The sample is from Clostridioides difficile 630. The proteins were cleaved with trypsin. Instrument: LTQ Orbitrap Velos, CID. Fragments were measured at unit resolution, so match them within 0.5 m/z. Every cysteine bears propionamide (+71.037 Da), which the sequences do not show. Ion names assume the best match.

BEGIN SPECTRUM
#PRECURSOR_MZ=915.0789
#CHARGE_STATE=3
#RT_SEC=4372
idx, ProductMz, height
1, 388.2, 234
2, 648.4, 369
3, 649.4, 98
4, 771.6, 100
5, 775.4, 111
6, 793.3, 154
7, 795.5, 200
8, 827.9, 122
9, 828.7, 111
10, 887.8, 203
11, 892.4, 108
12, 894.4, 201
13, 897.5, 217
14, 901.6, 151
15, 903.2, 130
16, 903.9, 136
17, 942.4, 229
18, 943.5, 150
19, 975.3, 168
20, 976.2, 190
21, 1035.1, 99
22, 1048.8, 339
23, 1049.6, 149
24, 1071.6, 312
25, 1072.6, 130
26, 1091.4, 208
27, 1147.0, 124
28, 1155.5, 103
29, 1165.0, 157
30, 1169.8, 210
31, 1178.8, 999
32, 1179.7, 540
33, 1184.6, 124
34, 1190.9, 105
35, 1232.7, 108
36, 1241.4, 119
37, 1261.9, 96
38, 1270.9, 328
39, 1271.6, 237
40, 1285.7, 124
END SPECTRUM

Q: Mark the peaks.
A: 1178.8 = b19^2; 648.4 = y6 or b11^2; 1048.8 = b17^2; 1270.9 = b21^2; 1071.6 = y9; 388.2 = y4; 942.4 = y8; 1091.4 = y18^2; 795.5 = y7; 976.2 = y16^2; 975.3 = b16^2; 793.3 = b7; 901.6 = b15^2; 943.5 = y8 13C; 1072.6 = y9 13C; 1184.6 = y10; 1285.7 = y11; 827.9 = b14-H2O^2 or y21^3; 1241.4 = y21^2; 775.4 = b7-H2O; 1190.9 = y20^2; 1155.5 = y19^2; 771.6 = b13-H2O^2

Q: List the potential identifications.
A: M[+15.9949]DTAQTEKPNYYTLEM[+15.9949]FPYPSGK (0.99)

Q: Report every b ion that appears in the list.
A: b7, b15, b16, b17, b19 and b21.

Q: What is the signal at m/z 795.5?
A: The annotation at m/z 795.5 is y7, which stands for the last 7 residues (FPYPSGK), charge 1+.